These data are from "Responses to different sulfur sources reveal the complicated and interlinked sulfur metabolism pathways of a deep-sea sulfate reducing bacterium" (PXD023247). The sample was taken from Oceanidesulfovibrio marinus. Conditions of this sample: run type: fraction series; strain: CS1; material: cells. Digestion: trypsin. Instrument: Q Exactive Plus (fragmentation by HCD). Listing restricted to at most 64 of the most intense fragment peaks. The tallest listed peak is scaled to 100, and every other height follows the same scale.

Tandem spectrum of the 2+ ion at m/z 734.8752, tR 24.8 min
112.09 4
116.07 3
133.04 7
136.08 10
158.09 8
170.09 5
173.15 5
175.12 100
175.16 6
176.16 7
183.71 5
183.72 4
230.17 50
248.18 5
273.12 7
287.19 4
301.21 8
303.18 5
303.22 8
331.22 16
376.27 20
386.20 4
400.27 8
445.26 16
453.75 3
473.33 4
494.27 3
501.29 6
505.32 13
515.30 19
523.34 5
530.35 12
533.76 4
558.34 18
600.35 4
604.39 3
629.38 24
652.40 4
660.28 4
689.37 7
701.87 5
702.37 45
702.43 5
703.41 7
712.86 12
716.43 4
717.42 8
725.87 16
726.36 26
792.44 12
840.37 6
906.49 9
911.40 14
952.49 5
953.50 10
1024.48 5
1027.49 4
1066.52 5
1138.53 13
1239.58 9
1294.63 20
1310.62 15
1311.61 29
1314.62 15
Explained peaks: 112.09 is imm R-17, 133.04 is imm C(cam), 136.08 is imm Y, 158.09 is y1-17, 175.12 is y1, 230.17 is cleaved tag, 273.12 is y2-17, 303.22 is a1, 331.22 is b1, 386.20 is y3-17, 445.26 is b2, 530.35 is a3, 558.34 is b3, 629.38 is b4, 660.28 is y5-17, 725.87 is p-18^2+, 726.36 is p-17^2+, 792.44 is b5, 840.37 is y6, 906.49 is b6, 911.40 is y7, 1024.48 is y8, 1066.52 is b7, 1138.53 is y9, 1294.63 is b9
First choice: [+229.1629]-TNIAYNC[+57.0215]LDR, almost certain, 99%
Modified residues: a TMT 6/10/11-plex tag on the N-terminus and carbamidomethylation on C7 | Elemental formula: C59[13C]4H102N17[15N]O20S | Precursor mass error: +1.1 ppm | Matched intensity: 55% | Cleavages seen: 8 of 9 | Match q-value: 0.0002 | Taxon: Oceanidesulfovibrio marinus | Precursor neutral mass: 1467.736 Da | Residues whose order the peaks leave open: L8-D9